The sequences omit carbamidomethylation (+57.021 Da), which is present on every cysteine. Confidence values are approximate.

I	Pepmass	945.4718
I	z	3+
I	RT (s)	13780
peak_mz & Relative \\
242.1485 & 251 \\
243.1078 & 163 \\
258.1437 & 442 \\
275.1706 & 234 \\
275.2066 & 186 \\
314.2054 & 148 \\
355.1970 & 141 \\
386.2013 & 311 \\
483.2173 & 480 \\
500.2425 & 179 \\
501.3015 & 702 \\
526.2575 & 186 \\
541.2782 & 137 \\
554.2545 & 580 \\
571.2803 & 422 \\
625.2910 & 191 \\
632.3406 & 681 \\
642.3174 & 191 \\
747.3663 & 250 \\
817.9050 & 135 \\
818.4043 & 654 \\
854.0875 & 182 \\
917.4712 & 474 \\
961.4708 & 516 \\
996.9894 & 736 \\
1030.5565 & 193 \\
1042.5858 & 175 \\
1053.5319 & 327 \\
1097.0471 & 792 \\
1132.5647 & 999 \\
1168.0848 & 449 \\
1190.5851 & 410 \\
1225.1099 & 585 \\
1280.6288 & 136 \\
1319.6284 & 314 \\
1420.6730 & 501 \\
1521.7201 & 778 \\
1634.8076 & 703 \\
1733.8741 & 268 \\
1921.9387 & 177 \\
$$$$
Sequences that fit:
1) SGLQNAASIAGMVLTTECIVADMPEKK: high
Molecular formula: C119H204N32O41S3; Error: -3.1 ppm; Explained intensity: 94%; Bond coverage: 21 of 26; Stretches of unproven order: S1-L3, G11-M12, P24-E25
Marked peaks:
mz,ion
242.1485,y4-H2O^2+
243.1078,int QN
258.1437,b3
275.2066,y2
314.2054,int VLT
355.1970,int PEK
386.2013,b4
483.2173,b5-NH3
500.2425,b5
501.3015,y4
554.2545,b6-NH3
571.2803,b6
625.2910,b7-NH3
632.3406,y5
642.3174,b7
747.3663,y6
817.9050,y14^2+
818.4043,y7
917.4712,y8
961.4708,y17^2+
996.9894,y18^2+
1030.5565,y9
1053.5319,y19^2+
1097.0471,y20^2+
1132.5647,y21^2+
1168.0848,y22^2+
1190.5851,y10
1225.1099,y23^2+
1280.6288,y24-NH3^2+
1319.6284,y11
1420.6730,y12
1521.7201,y13
1634.8076,y14
1733.8741,y15
1921.9387,y17

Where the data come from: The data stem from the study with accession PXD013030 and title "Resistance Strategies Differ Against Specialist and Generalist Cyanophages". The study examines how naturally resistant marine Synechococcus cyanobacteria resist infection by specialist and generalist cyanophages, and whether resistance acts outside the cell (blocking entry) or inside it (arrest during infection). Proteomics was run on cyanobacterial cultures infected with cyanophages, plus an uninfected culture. Digestion was done with trypsin. Setup: Q Exactive, HCD.